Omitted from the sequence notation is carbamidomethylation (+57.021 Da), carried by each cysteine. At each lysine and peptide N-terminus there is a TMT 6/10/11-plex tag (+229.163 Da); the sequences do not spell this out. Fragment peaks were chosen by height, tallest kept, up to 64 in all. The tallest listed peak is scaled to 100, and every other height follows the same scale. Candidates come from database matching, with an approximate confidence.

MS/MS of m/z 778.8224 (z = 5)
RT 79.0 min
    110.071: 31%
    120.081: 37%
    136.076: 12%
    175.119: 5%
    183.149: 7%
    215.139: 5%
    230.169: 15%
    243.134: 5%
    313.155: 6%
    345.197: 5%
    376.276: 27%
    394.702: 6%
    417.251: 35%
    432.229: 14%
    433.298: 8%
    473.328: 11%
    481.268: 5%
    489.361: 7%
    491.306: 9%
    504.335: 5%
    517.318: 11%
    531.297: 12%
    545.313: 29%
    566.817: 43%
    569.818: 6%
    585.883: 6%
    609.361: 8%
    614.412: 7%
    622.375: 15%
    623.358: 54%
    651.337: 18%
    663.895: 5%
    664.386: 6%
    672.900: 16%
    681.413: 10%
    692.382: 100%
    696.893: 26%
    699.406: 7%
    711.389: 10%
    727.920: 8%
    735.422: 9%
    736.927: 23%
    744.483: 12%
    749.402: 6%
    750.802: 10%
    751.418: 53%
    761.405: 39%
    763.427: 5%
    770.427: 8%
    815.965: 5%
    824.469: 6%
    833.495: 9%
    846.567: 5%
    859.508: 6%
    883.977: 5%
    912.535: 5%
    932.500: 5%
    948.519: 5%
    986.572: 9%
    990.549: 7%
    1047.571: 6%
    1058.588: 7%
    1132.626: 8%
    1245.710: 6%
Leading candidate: VITAFNDGLNHLDSLKGTFASLSELHCDK
Confidence: high
PTMs: only the fixed ones | Chemical formula: C164[13C]12H280N41[15N]3O52S | Calculated monoisotopic mass: 3889.0653 Da | Intensity explained: 18% | Bond coverage: 7 of 28 | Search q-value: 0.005 | Neutral mass: 3889.076 Da | Order taken from the database: V1-A4, F5-D7, L9-L25
Explained peaks:
  110.07 H immonium
  120.08 F immonium
  230.17 tag ion
  376.28 y1
  394.70 y4^2+
  491.31 y2
  614.41 b4
  651.34 y3
  948.52 y21^3+
  990.55 b7
  1047.57 b8

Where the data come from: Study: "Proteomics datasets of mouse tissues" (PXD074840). The sample was obtained from Mus musculus. The sample: strain: C57BL/6N; sex: male and female mixed in TMT set. enzyme=trypsin. Instrument = Orbitrap Exploris 240; fragmentation = HCD.